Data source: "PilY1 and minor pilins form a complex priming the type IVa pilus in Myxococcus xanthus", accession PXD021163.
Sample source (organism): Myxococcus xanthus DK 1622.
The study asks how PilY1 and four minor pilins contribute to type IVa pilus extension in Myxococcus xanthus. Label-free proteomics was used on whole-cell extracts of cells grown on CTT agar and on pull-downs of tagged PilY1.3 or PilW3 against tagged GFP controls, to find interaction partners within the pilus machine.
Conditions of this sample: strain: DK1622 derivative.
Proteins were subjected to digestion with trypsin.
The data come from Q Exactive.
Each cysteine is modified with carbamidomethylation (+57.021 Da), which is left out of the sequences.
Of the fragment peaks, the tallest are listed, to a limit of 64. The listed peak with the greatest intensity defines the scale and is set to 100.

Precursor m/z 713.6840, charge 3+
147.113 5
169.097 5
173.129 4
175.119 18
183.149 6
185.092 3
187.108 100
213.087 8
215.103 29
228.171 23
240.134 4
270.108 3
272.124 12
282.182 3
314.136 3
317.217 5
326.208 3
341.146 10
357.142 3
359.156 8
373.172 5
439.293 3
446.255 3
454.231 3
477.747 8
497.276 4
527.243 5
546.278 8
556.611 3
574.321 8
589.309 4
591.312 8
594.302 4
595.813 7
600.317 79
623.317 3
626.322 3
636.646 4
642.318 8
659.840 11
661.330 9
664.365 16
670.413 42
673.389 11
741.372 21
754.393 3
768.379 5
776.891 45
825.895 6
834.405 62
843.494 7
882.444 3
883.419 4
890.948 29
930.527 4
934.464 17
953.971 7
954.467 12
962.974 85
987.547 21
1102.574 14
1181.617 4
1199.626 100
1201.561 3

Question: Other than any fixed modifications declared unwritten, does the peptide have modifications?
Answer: The answer is no.

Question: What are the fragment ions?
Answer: 175.119 y1; 661.330 y5; 477.747 y7^2; 546.278 y8^2; 595.813 y9^2; 659.840 y10^2; 741.372 y11^2; 776.891 y12^2; 834.405 y13^2; 890.948 y14^2; 934.464 y15^2; 962.974 y16^2; 642.318 y16^3; 215.103 b2; 272.124 b3; 359.156 b4; 768.379 y12-17^2; 825.895 y13-17^2; 953.971 y16-18^2; 954.467 y16-17^2; 341.146 b4-18; 454.231 b5-18; 187.108 a2; 373.172 internal GSLD

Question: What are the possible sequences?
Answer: DVGSLDAYQVHHRPYPER
Conf.: confident
Further peaks fit a co-eluting peptide: VKPDGSGIVQEGLK [z=2] - 147.113 y1; 228.171 b2; 317.217 y3; 574.321 y5; 673.389 y6; 843.494 y8; 930.527 y9; 987.547 y10; 1102.574 y11; 1199.626 y12